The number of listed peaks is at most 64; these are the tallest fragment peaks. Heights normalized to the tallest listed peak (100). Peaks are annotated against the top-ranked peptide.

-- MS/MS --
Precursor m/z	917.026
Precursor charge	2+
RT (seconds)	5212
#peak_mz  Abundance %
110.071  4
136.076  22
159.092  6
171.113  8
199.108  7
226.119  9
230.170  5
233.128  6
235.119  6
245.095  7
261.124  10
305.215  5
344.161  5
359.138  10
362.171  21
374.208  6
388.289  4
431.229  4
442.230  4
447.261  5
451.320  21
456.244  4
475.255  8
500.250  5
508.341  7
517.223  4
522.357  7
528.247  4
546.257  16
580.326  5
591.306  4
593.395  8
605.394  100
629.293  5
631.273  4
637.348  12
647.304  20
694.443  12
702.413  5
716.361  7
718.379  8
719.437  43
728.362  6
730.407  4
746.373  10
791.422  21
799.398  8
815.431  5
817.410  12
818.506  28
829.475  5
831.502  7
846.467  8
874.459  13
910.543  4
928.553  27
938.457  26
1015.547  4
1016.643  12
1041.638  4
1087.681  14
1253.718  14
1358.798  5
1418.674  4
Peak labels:
605.394 → y3
719.437 → y4
818.506 → y5
136.076 → Imm-Y
451.320 → y1
362.171 → b3
647.304 → b6
546.257 → int PYLGD
1087.681 → y8
1016.643 → y7
817.410 → b8
261.124 → int PY
746.373 → b7
171.113 → a2
718.379 → a7
475.255 → b4
799.398 → b8-H2O
199.108 → b2
508.341 → y2
374.208 → int PYL
728.362 → b7-H2O
233.128 → int PY-CO
305.215 → tag ion
629.293 → b6-H2O
447.261 → a4
344.161 → b3-H2O
702.413 → y4-NH3
1358.798 → y11
431.229 → int PYLG
1015.547 → b10
Candidates, best first:
1. TPYLGDVAVVVNPGK(tmtpro) (0.99)
Modified residues: a TMTpro tag on K15 | Monoisotopic mass: 1832.0368 Da | Explained intensity: 61% | Backbone bonds with an ion: 11 of 14 | Protein: Dihydropyrimidinase-related protein 5 (Dpysl5, Q9JHU0) | Protein positions: 490-504 | Taxon: Rattus norvegicus | Measured neutral mass: 1832.037 Da | Residues the ladder does not order: T1-P2, G5-D6

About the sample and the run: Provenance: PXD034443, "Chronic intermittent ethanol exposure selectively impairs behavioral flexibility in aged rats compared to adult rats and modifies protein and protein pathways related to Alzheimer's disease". The specimen is from Rattus norvegicus. Experimental condition: material: hippocampus; time: young adult (8 weeks old at start); tmt mix: ethanol gavage and water gavage rats; fraction: 1. Cleavage enzyme: trypsin. These spectra were measured on Q Exactive HF.